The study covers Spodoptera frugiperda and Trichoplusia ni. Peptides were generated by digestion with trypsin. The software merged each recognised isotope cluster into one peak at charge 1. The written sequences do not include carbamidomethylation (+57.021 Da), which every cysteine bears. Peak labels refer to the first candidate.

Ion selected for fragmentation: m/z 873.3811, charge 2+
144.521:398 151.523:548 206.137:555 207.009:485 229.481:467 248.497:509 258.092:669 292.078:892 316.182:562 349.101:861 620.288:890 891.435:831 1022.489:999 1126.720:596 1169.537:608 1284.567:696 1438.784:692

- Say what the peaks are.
  292.078 b2 | 349.101 b3 | 620.288 y5 | 891.435 y8 | 1022.489 y9 | 1169.537 y10 | 1284.567 y11

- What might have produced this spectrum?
  MCGLDFMATVTEDQK (confidence 99%)

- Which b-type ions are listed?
  b2 and b3.

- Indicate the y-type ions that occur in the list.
  y5, y8, y9, y10 and y11.